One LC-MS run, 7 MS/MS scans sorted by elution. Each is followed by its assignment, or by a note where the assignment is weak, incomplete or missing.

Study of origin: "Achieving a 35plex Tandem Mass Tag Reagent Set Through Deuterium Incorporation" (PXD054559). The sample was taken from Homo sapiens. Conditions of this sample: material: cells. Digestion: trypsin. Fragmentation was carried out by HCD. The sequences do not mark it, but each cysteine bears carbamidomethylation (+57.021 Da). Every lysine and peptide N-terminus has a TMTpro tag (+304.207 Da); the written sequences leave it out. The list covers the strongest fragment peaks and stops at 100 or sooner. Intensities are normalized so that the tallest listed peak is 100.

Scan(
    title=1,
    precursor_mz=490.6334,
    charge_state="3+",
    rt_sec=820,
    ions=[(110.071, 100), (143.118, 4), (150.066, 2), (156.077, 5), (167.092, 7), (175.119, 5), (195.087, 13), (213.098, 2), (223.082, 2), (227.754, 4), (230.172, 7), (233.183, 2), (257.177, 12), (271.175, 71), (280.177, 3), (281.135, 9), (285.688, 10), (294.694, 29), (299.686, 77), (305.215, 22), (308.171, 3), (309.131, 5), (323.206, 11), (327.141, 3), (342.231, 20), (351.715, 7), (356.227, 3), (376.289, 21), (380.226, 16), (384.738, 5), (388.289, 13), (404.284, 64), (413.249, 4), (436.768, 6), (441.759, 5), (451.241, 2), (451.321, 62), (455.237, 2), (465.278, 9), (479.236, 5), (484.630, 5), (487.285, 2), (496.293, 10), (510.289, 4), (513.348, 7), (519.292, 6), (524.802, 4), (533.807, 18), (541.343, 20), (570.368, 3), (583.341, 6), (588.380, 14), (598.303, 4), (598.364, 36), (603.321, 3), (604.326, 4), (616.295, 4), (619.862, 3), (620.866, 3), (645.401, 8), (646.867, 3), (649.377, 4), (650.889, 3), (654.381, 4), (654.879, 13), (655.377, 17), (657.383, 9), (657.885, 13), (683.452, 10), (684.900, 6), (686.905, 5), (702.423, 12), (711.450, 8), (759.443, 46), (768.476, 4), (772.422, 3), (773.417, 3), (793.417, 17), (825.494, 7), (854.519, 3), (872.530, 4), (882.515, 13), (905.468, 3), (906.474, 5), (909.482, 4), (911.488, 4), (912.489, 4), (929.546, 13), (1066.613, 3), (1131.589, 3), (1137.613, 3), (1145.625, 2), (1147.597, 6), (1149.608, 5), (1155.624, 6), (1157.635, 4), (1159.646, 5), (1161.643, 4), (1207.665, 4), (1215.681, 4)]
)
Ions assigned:
451.321 y1 +K
588.380 y2 +H
294.694 y2(2+)
645.401 y3 +G
323.206 y3(2+)
702.423 y4 +G
351.715 y4(2+)
759.443 y5 +G
380.226 y5(2+)
872.530 y6 +I
436.768 y6(2+)
929.546 y7 +G
465.278 y7(2+)
1066.613 y8 +H
533.807 y8(2+)
404.284 b1 +V
541.343 b2 +H
271.175 b2(2+)
598.364 b3 +G
299.686 b3(2+)
711.450 b4 +I
356.227 b4(2+)
768.476 b5 +G
384.738 b5(2+)
825.494 b6 +G
413.249 b6(2+)
882.515 b7 +G
441.759 b7(2+)
510.289 b8(2+) +H
376.289 a1
513.348 a2
570.368 a3
683.452 a4
854.519 a7
484.630 precursor-H2O(3+)
167.092 int HG-CO
195.087 int HG
308.171 int HGI
309.131 int GGGH
110.071 imm(H)
305.215 cleaved tag
Plausible peptides: {"VHGIGGGHK": "99%"}
PTMs: only the fixed ones | Chemical formula: C53[13C]14H110N16[15N]4O16 | Explained intensity: 70% | From protein: Large ribosomal subunit protein uL2m (MRPL2, Q5T653) | Order taken from the database: none

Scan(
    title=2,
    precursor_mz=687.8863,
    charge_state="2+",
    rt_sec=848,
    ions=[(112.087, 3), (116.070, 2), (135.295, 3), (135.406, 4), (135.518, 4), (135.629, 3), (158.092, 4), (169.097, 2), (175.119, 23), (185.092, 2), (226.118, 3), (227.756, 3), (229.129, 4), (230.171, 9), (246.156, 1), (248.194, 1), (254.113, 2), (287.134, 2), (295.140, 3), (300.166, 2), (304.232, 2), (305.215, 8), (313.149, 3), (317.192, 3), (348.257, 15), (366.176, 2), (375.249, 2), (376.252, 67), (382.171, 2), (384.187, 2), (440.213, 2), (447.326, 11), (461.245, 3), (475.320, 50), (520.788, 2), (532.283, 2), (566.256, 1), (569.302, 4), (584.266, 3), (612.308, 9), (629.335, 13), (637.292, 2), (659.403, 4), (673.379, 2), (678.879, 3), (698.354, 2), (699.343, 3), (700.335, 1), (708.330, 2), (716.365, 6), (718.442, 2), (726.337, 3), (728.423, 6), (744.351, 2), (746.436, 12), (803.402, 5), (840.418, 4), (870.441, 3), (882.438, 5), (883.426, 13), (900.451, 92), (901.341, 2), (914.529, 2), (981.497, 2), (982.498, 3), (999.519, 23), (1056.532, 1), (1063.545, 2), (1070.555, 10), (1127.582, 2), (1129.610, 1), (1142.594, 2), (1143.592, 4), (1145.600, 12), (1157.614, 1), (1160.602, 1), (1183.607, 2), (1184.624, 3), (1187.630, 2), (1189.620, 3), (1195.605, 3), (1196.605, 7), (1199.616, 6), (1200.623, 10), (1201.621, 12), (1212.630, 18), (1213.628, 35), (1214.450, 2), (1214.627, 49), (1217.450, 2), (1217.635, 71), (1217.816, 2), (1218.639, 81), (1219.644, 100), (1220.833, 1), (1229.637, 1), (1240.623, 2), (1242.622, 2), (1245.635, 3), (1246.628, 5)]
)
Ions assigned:
175.119 y1 +R
246.156 y2 +A
317.192 y3 +A
461.245 y5 +GS
532.283 y6 +A
629.335 y7 +P
716.365 y8 +S
803.402 y9 +S
900.451 y10 +P
999.519 y11 +V
376.252 b1 +A
475.320 b2 +V
659.403 b4 +PS
746.436 b5 +S
914.529 b7 +PA
1129.610 b10 +GSA
158.092 y1-NH3
229.129 y2-NH3
300.166 y3-NH3
612.308 y7-NH3
698.354 y8-H2O
699.343 y8-NH3
882.438 y10-H2O
883.426 y10-NH3
982.498 y11-NH3
728.423 b5-H2O
348.257 a1
447.326 a2
718.442 a5
678.879 precursor-H2O(2+)
169.097 int PA
185.092 int PS
226.118 int PAG
287.134 int AGSA
313.149 int SPAG
384.187 int PAGSA
440.213 int PSSPA
112.087 imm(R-NH3)
305.215 cleaved tag
Plausible peptides: {"AVPSSPAGSAAR": "99%"}
PTMs: only the fixed ones | Chemical formula: C52[13C]7H100N16[15N]2O19 | Explained intensity: 44% | From protein: Coiled-coil domain-containing protein 117 (CCDC117, Q8IWD4) | Order taken from the database: G8-S9

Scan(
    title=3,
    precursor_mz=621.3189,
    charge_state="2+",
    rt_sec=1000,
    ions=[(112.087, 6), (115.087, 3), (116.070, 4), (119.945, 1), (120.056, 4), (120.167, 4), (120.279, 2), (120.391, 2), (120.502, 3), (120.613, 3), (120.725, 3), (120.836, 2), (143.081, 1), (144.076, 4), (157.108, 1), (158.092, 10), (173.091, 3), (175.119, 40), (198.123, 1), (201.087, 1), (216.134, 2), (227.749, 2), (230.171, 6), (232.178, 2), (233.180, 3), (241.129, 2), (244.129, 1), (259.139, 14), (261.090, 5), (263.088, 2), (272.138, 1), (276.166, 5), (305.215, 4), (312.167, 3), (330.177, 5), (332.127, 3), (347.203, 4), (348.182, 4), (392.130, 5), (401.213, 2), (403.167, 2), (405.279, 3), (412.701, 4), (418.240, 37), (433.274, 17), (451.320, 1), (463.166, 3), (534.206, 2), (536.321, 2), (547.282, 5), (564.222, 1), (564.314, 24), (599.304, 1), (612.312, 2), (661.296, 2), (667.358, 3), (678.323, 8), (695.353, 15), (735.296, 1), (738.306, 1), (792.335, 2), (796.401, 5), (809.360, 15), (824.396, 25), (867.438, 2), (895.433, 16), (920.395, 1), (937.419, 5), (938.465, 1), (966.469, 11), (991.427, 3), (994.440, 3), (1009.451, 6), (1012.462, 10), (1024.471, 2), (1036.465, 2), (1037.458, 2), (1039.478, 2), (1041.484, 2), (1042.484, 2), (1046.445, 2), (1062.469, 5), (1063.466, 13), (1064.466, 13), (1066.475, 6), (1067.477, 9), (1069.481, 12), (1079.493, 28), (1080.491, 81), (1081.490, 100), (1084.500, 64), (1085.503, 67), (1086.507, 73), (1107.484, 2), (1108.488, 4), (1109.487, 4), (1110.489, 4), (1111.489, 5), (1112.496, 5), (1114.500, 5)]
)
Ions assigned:
175.119 y1 +R
276.166 y2 +T
347.203 y3 +A
418.240 y4 +A
547.282 y5 +E
678.323 y6 +M
809.360 y7 +M
433.274 b1 +Q
564.314 b2 +M
695.353 b3 +M
824.396 b4 +E
895.433 b5 +A
966.469 b6 +A
157.108 y1-H2O
158.092 y1-NH3
259.139 y2-NH3
330.177 y3-NH3
401.213 y4-NH3
661.296 y6-NH3
792.335 y7-NH3
405.279 a1
536.321 a2
667.358 a3
796.401 a4
867.438 a5
612.312 precursor-H2O(2+)
244.129 int AAT
332.127 int MEA
392.130 int MME
403.167 int MEAA
463.166 int MMEA
112.087 imm(R-NH3)
305.215 cleaved tag
Plausible peptides: {"QMMEAATR": "99%"}
PTMs: only the fixed ones | Chemical formula: C44[13C]7H89N13[15N]2O16S2 | Explained intensity: 32% | From protein: U4/U6 small nuclear ribonucleoprotein Prp3 (PRPF3, O43395) | Order taken from the database: none

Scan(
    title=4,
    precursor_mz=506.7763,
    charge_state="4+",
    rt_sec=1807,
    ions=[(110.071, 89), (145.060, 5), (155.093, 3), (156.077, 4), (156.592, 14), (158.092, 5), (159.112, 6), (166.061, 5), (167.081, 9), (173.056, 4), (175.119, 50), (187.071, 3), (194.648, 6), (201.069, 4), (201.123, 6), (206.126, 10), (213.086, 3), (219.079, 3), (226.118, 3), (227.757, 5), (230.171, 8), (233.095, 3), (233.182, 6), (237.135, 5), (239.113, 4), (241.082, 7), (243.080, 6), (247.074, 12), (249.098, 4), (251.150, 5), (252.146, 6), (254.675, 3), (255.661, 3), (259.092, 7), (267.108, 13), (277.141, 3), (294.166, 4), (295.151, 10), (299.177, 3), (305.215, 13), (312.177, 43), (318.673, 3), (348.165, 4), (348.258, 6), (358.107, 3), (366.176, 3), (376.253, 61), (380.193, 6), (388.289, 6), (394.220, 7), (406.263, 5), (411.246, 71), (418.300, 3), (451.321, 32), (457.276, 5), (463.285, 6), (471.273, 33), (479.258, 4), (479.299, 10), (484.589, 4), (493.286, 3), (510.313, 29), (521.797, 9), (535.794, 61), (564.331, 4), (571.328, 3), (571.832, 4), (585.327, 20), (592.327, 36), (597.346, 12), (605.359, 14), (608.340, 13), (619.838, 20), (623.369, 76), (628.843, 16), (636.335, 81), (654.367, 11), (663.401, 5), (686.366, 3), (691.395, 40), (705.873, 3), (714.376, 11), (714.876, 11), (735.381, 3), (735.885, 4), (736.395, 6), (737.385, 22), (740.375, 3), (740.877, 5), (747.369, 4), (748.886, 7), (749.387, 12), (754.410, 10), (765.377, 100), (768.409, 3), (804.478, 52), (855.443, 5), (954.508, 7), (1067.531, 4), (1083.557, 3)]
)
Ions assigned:
175.119 y1 +R
312.177 y2 +H
156.592 y2(2+)
411.246 y3 +V
206.126 y3(2+)
510.313 y4 +V
255.661 y4(2+)
597.346 y5 +S
299.177 y5(2+)
654.367 y6 +G
768.409 y7 +N
855.443 y8 +S
954.508 y9 +V
1083.557 y10 +E
406.263 b1 +T
463.285 b2 +G
592.327 b3 +E
691.395 b4 +V
804.478 b5 +L
471.273 b6(2+) +H
535.794 b7(2+) +E
585.327 b8(2+) +V
628.843 b9(2+) +S
714.376 b11(2+) +NG
158.092 y1-NH3
294.166 y2-H2O
295.151 y2-NH3
394.220 y3-NH3
493.286 y4-NH3
619.838 b9-H2O(2+)
748.886 b12-H2O(2+)
564.331 a3
663.401 a4
145.060 int GS
187.071 int GE
237.135 int VH
239.113 int HE-CO
249.098 int HE-H2O
251.150 int LH
267.108 int HE
348.165 int HEV-H2O
366.176 int HEV
380.193 int LHE
479.258 int EVLH
110.071 imm(H)
305.215 cleaved tag
714.876 b11(2+) iso1
749.387 b12-H2O(2+) iso1
Plausible peptides: {"TGEVLHEVSNGSVVHR": "99%"}
PTMs: only the fixed ones | Chemical formula: C80[13C]7H143N25[15N]2O28 | Explained intensity: 56% | From protein: Zinc finger MYM-type protein 3 (ZMYM3, Q14202) | Order taken from the database: none

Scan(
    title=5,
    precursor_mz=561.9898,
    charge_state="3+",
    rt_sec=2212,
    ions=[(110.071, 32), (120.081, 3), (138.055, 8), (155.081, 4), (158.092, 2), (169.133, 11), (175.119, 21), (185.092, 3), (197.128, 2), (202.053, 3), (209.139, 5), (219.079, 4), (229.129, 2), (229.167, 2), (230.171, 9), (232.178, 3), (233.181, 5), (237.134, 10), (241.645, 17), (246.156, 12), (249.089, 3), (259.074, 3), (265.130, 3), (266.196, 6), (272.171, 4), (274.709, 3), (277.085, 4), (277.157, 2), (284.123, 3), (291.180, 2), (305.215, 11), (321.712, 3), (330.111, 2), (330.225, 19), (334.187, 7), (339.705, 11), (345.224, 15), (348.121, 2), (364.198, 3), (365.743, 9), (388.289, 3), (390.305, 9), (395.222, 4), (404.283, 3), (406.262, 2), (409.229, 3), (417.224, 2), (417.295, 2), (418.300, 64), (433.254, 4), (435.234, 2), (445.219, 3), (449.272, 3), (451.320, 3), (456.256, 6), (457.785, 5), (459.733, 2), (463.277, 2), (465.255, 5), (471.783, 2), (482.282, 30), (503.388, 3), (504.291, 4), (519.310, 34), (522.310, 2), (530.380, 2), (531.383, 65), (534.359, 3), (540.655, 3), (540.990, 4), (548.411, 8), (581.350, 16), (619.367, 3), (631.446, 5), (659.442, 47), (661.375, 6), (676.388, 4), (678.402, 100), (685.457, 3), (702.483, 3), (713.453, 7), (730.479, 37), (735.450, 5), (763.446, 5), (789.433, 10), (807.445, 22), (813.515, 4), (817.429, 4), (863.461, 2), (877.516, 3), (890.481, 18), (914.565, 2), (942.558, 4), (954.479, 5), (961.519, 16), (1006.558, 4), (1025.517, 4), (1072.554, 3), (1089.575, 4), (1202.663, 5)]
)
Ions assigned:
175.119 y1 +R
246.156 y2 +A
345.224 y3 +V
482.282 y4 +H
241.645 y4(2+)
581.350 y5 +V
291.180 y5(2+)
678.402 y6 +P
339.705 y6(2+)
807.445 y7 +E
954.479 y8 +M[+15.9949]
1025.517 y9 +A
418.300 b1 +L
531.383 b2 +L
659.442 b3 +Q
730.479 b4 +A
877.516 b5 +M[+15.9949]
1006.558 b6 +E
1202.663 b8 +PV
158.092 y1-NH3
229.129 y2-NH3
465.255 y4-NH3
661.375 y6-NH3
789.433 y7-H2O
395.222 y7-H2O(2+)
890.481 y8-CH4SO
961.519 y9-CH4SO
1089.575 y10-CH4SO
713.453 b4-NH3
813.515 b5-CH4SO
942.558 b6-CH4SO
390.305 a1
503.388 a2
631.446 a3
702.483 a4
540.655 precursor-CH4SO(3+)
169.133 int PV-CO
197.128 int PV
209.139 int VH-CO
219.079 int AM[+15.9949]
237.134 int VH
249.089 int M[+15.9949]E-CO
259.074 int M[+15.9949]E-H2O
277.085 int M[+15.9949]E
330.111 int AM[+15.9949]E-H2O
334.187 int PVH
348.121 int AM[+15.9949]E
433.254 int PVHV
504.291 int PVHVA
110.071 imm(H)
305.215 cleaved tag
540.990 precursor-CH4SO(3+) iso1
Plausible peptides: {"LLQAM[+15.9949]EPVHVAR": "99%"}
PTMs: oxidation on M5 | Chemical formula: C68[13C]7H127N19[15N]2O20S | Explained intensity: 76% | From protein: 26S proteasome non-ATPase regulatory subunit 5 (PSMD5, Q16401) | Order taken from the database: none

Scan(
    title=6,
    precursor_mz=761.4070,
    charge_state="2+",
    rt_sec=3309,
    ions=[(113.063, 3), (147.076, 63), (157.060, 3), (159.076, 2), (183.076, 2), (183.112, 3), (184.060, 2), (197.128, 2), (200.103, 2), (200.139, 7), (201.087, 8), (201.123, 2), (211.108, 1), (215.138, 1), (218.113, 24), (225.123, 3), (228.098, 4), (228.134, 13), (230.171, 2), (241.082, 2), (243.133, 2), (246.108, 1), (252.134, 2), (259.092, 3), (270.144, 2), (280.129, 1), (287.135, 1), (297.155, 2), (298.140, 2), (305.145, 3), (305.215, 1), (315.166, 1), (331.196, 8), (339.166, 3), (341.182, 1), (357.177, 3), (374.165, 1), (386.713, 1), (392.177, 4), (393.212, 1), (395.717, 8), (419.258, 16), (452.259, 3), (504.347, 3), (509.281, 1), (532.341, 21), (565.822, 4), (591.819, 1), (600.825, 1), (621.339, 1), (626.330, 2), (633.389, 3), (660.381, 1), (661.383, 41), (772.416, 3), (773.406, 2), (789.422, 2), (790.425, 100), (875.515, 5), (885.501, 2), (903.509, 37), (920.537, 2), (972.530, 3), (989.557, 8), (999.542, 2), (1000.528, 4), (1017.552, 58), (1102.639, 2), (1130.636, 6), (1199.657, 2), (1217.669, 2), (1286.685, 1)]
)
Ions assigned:
147.076 y1 +Q
218.113 y2 +A
305.145 y3 +S
392.177 y4 +S
419.258 b1 +N
532.341 b2 +L
661.383 b3 +E
790.425 b4 +E
903.509 b5 +L
1017.552 b6 +N
1130.636 b7 +I
1217.669 b8 +S
200.103 y2-H2O
201.087 y2-NH3
287.135 y3-H2O
374.165 y4-H2O
772.416 b4-H2O
773.406 b4-NH3
885.501 b5-H2O
999.542 b6-H2O
1000.528 b6-NH3
1199.657 b8-H2O
1286.685 b9-H2O
504.347 a2
633.389 a3
875.515 a5
989.557 a6
1102.639 a7
159.076 int SA
183.112 int IS-H2O
200.139 int LN-CO
201.123 int IS
215.138 int LE-CO
225.123 int LE-H2O
228.098 int SSA-H2O
228.134 int LN
241.082 int EE-H2O
243.133 int LE
246.108 int SSA
259.092 int EE
297.155 int NIS-H2O
315.166 int NIS
339.166 int ELN-H2O
357.177 int ELN
305.215 cleaved tag
Plausible peptides: {"NLEELNISSAQ": "99%"}
PTMs: only the fixed ones | Chemical formula: C58[13C]7H109N15[15N]2O24 | Explained intensity: 88% | From protein: Small ribosomal subunit protein uS17m (MRPS17, Q9Y2R5) | Order taken from the database: none

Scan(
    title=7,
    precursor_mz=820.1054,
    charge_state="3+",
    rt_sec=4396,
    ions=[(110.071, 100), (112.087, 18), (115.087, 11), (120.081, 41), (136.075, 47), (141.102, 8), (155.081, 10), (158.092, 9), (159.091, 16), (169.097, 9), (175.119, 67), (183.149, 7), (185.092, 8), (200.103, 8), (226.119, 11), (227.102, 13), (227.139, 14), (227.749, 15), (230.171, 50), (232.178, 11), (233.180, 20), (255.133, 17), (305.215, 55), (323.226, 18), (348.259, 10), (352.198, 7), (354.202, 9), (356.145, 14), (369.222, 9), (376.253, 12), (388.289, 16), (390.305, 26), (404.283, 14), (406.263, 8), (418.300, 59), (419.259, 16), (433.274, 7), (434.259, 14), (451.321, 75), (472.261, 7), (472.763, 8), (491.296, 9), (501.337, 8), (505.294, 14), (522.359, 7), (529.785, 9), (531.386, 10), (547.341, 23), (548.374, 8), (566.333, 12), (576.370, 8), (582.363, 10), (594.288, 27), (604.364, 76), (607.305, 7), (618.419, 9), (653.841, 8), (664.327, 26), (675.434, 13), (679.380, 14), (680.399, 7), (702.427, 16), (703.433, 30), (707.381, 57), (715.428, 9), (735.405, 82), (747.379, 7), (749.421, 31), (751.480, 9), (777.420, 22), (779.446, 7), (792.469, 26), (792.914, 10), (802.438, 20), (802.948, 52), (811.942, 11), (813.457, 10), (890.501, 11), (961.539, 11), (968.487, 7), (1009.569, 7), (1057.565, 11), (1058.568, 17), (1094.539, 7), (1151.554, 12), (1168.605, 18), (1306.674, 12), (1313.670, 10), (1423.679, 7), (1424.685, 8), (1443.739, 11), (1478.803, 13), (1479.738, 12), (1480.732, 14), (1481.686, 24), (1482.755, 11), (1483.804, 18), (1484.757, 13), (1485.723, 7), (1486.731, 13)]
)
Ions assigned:
175.119 y1 +R
369.222 y3 +PP
751.480 y7
1168.605 y11
406.263 b1 +T
576.370 b3 +IG
675.434 b4 +V
158.092 y1-NH3
352.198 y3-NH3
501.337 b2-H2O
548.374 a3
110.071 imm(H)
112.087 imm(R-NH3)
305.215 cleaved tag
Plausible peptides: {"TIGVMTM[+15.9949]VHGDNMGLVLPPR": "50%", "TIGVM[+15.9949]TMVHGDNMGLVLPPR": "35%"}
Positional isomers that this scan does not fully resolve.
From protein: Bifunctional glutamate/proline--tRNA ligase (EPRS1, P07814)